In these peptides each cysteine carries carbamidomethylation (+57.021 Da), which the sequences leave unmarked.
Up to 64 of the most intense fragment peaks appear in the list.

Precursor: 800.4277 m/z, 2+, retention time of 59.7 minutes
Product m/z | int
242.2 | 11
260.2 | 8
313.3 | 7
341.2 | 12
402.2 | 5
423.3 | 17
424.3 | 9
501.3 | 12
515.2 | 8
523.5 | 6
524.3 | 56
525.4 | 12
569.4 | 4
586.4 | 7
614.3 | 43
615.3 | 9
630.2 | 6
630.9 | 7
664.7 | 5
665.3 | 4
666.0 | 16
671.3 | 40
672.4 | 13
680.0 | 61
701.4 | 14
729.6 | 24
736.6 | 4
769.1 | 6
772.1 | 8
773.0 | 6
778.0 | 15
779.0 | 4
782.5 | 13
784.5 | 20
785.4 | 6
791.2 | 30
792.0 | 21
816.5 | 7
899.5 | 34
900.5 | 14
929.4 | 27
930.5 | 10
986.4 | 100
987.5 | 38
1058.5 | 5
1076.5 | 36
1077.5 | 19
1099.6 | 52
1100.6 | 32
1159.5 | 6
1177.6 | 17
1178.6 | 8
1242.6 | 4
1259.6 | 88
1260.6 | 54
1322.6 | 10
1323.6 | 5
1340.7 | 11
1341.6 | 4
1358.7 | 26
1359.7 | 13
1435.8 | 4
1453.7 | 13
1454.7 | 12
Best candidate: AAVVCLSDLFTYLK, very high
PTMs: only the fixed ones
Calculated monoisotopic mass: 1598.8378 Da
Mass error: +1.9 ppm
Explained intensity: 88%
Bond coverage: 12 of 13
Stretches of unproven order: none
Annotation: 986.4 -> y8; 1259.6 -> y10; 680.0 -> y11^2+; 524.3 -> y4; 1260.6 -> y10 iso1; 1099.6 -> y9; 614.3 -> b6; 671.3 -> y5; 987.5 -> y8 iso1; 1076.5 -> b10; 899.5 -> y7; 1100.6 -> y9 iso1; 791.2 -> prec-H2O^2+; 929.4 -> b9; 1358.7 -> y11; 729.6 -> y12^2+; 784.5 -> y6; 1077.5 -> b10 iso1; 1177.6 -> b11; 423.3 -> y3; 900.5 -> y7 iso1; 701.4 -> b7; 672.4 -> y5 iso1; 1359.7 -> y11 iso1; 1453.7 -> b13; 341.2 -> b4; 1454.7 -> b13 iso1; 501.3 -> b5; 525.4 -> y4 iso1; 1340.7 -> b12; 242.2 -> b3 or y2-H2O; 1322.6 -> b12-H2O; 930.5 -> b9 iso1; 615.3 -> b6 iso1; 1178.6 -> b11 iso1; 260.2 -> y2; 313.3 -> a4; 816.5 -> b8; 586.4 -> a6; 1159.5 -> b11-H2O; 630.2 -> y10^2+; 785.4 -> y6 iso1; 1058.5 -> b10-H2O; 1323.6 -> b12-H2O iso1; 1435.8 -> b13-H2O; 1242.6 -> y10-NH3

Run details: Experimental condition: run type: standard; material: synthetic tryptic peptide pool. Spectra were acquired by CID fragmentation; the instrument was Orbitrap Fusion ETD. Fragment m/z values are accurate only to about 0.5. These are synthetic peptides, not a digest.